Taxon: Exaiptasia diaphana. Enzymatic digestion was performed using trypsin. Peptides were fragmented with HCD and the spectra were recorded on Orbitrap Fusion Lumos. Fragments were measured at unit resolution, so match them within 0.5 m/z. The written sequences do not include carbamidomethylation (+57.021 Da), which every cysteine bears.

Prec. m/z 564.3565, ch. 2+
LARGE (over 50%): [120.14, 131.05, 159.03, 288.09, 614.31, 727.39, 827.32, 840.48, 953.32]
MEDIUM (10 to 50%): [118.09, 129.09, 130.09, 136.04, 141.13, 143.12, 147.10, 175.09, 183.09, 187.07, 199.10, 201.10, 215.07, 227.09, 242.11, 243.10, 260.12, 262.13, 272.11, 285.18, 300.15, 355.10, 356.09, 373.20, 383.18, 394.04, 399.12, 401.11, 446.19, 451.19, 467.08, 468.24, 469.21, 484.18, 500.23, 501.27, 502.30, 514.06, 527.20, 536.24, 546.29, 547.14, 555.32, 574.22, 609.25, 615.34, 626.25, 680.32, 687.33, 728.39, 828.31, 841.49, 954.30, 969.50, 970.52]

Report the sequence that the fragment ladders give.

The precursor at m/z 564.3565, charge 2+, has a neutral mass of 1126.698 Da.

Start at 19.018 (water plus a proton) and follow the y series from the C-terminus:
y1 147.10: +128.08 = K/Q
y2 260.12: +113.02 = L/I
y3 373.20: +113.08 = L/I
y4 501.27: +128.07 = K/Q
y5 614.31: +113.04 = L/I
y6 727.39: +113.08 = L/I
y7 840.48: +113.09 = L/I
y8 969.50: +129.02 = E
Difference between MH+ and the last y ion: 158.21 = a gap consistent with A + S, or G + T

Beginning at a proton (1.007), read the b ions from the N-terminus:
b2 159.03: +158.02 = a gap consistent with A + S, or G + T
b3 288.09: +129.06 = E
b4 401.11: +113.02 = L/I

Combined: {158.02}ELLL(K/Q)LL(K/Q). These steps give only the mass of each gap. Read L as L or I.

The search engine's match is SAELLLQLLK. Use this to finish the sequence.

- SA: calculated 158.069, observed 158.02
Calculated mass 1126.696 Da; observed 1126.698 Da.

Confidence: near certain
Fragment annotation:
- b2, 159.03
- y5, 614.31
- y6, 727.39
- a2, 131.05
- y7, 840.48
- b3, 288.09
- y2, 260.12
- y1, 147.10
- y8, 969.50
- y3, 373.20
- y1-H2O, 129.09
- y4, 501.27
- y6 13C, 728.39
- b6-H2O, 609.25
- y7 13C, 841.49
- b4, 401.11
- y5 13C, 615.34
- y8 13C, 970.52
- y2-H2O, 242.11
- prec-H2O^2, 555.32
- b4-H2O, 383.18